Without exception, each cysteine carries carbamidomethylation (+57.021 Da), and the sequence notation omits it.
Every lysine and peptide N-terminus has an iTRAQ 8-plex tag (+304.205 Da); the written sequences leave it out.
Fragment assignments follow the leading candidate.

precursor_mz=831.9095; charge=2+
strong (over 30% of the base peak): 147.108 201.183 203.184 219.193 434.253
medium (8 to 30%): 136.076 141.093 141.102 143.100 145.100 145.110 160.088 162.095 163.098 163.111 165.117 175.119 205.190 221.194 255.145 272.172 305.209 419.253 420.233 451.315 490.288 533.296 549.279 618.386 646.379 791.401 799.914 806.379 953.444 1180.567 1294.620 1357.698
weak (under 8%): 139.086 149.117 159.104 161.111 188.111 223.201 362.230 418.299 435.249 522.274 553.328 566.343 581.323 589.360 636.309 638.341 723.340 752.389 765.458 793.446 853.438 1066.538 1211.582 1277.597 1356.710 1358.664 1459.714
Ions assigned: 799.914 precursor-CH4SO 2+, 533.296 b2, 419.253 b1, 953.444 y8-CH4SO, 255.145 y2-NH3, 175.119 y1, 646.379 b3, 618.386 a3, 272.172 y2, 136.076 immonium Y, 1180.567 y10-CH4SO, 806.379 y7-CH4SO, 793.446 b4, 765.458 a4, 723.340 y6, 636.309 y5, 1211.582 b8-NH3, 522.274 y4
Suggested sequence: NNIFM[Oxidation]SNSYPR (very strong)
Formula: C65[13C]7H111N20[15N]O22S
Calculated mass: 1661.8138 Da
Mass error: -5.6 ppm
Share of listed intensity explained: 27%
Backbone bonds with an ion: 9 of 10
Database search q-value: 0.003
Protein's organism: Homo sapiens
Observed mass: 1661.804 Da
Stretches of unproven order: S8-Y9

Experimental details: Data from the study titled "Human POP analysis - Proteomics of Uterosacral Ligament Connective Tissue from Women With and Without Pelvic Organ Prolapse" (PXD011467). The sample derives from Homo sapiens. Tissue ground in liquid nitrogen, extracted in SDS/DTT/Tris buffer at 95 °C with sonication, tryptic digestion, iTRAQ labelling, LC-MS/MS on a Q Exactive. Experimental condition: material: uterosacral ligament connective tissue. Proteolysis: trypsin. Instrument used: Q Exactive.